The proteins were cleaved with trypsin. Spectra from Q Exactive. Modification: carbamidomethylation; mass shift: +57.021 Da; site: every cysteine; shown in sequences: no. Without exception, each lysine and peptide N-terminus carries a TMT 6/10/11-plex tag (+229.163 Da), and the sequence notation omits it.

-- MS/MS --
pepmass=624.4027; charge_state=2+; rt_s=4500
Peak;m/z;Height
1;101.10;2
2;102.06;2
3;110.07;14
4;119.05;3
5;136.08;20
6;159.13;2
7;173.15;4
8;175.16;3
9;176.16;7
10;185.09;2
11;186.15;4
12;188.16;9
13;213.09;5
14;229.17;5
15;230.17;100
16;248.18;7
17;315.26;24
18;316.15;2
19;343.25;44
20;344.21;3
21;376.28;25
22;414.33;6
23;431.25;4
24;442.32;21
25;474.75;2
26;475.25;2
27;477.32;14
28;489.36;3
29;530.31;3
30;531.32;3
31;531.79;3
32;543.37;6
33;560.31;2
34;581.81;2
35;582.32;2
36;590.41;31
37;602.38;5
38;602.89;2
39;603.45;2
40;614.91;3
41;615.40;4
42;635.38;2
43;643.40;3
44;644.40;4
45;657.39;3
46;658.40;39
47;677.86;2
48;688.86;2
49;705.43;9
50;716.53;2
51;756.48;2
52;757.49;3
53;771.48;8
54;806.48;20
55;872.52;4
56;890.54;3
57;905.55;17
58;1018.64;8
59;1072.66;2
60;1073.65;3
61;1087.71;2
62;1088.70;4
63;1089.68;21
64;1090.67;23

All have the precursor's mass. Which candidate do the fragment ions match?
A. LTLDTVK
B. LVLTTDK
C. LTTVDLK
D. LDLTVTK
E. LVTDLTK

E.

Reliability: secure
Interpreted peaks: 230.17 [cleaved tag], 343.25 [b1], 658.40 [b4], 590.41 [y3], 376.28 [y1], 315.26 [a1], 442.32 [b2], 806.48 [y5], 905.55 [y6], 477.32 [y2], 705.43 [y4], 771.48 [b5], 543.37 [b3], 414.33 [a2], 872.52 [b6], 615.40 [precursor-18^2], 344.21 [y4-18^2], 316.15 [VTD internal]